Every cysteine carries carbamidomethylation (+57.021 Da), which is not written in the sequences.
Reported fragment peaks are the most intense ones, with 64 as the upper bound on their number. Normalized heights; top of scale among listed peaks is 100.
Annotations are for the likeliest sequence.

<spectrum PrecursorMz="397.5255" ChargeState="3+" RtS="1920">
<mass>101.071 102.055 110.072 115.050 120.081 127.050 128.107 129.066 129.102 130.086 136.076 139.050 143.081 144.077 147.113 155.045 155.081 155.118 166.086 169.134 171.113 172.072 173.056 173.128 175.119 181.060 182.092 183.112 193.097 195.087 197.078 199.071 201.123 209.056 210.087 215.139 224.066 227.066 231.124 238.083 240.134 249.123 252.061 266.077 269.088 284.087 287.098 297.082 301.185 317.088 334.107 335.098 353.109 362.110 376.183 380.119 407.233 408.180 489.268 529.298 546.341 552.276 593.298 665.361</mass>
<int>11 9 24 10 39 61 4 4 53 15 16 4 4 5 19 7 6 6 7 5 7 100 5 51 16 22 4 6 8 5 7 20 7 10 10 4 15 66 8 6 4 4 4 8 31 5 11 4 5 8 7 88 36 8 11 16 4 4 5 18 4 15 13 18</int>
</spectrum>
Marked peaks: [(147.113, "y1 +K"), (376.183, "y4 +GGD"), (489.268, "y5 +I"), (129.102, "y1-H2O"), (130.086, "y1-NH3"), (408.180, "b3-H2O"), (102.055, "immonium E"), (110.072, "immonium H"), (120.081, "immonium F")]
Leading candidate: CKHFEIGGDK (90%)
Modified residues: only the fixed ones | Theoretical neutral mass: 1189.5550 Da | Explained intensity: 18% | Backbone bonds with an ion: 3 of 9 | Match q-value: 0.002 | From protein: Large ribosomal subunit protein eL42z/eL42y (RPL36AA, O23290) | Organism: Arabidopsis thaliana | Observed mass: 1189.555 Da | Order taken from the database: C1-E5, G7-D9

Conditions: Species: Arabidopsis thaliana. Sample conditions: genotype: FER-GFP transgenic; treatment: FER-GFP pull-down. Enzymatic digestion was performed using trypsin. Run on Q Exactive Plus, fragmented with HCD.